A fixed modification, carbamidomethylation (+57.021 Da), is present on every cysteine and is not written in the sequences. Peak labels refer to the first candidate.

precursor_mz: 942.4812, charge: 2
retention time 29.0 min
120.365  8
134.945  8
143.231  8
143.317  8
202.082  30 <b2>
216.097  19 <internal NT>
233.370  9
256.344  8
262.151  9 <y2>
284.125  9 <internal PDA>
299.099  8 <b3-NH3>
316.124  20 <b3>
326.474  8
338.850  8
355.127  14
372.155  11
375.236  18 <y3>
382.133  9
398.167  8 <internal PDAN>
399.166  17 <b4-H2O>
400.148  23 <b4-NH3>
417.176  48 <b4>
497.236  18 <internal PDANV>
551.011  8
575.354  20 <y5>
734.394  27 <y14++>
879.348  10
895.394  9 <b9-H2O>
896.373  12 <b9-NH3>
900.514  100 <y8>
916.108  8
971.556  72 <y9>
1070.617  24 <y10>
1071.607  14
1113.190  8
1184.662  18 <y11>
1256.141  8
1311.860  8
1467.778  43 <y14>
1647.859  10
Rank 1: SNNTPDANVAPEVTVLSR
Match confidence: 0.99
Competing matches: nothing close
Chemical formula: C78H130N24O30 | Error: +5.0 ppm | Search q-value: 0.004 | Order taken from the database: S1-N2, P5-A7, P11-V13, T14-V15, S17-R18

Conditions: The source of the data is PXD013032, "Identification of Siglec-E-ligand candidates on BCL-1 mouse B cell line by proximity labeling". The sample comes from Mus musculus. Fc blocking, bait-peroxidase complex binding, biotin-tyramide/H2O2 labelling, RIPA lysis, streptavidin bead capture, SDS-PAGE with silver staining, 5 gel areas excised, in-gel trypsin digestion, LC-MS/MS on Orbitrap Fusion. Sample conditions: strain: BCL-1; material: B cell line cells; treatment: Siglec-E-Fc bait; extract: streptavidin-enriched biotinylated proteins; fraction: gel area 5. Proteins were digested with trypsin. Instrument = Orbitrap Fusion; fragmentation = HCD.